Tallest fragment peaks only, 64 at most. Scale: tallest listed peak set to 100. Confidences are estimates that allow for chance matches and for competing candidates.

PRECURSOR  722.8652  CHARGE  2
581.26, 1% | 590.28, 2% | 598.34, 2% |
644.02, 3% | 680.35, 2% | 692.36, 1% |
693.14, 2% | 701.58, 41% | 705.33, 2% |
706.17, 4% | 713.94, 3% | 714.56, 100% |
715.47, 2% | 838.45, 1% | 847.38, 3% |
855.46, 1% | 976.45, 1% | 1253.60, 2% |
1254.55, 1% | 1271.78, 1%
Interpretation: [Carbamyl]-RAVVEQEQSAER
How sure: 0.35
Fragment matches:
- y5, 590.28
- b5, 598.34
- precursor-18(2+), 713.94
- b7-17, 838.45
- y7, 847.38
- b7, 855.46
- b11-17, 1253.60
- b11-17 isotope, 1254.55

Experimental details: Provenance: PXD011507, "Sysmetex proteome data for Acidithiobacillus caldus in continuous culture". The sample originates from Acidithiobacillus caldus. Sample details: strain: DSM 8584; genome: GCF_000175575.2; setting: axenic continuous culture, 38 °C; medium: Mackintosh basal salt medium with 5 mM potassium tetrathionate, pH 2.0. Digestion: trypsin. Data were collected with CID fragmentation on LTQ Orbitrap Elite. Fragments were measured at unit resolution, so match them within 0.5 m/z.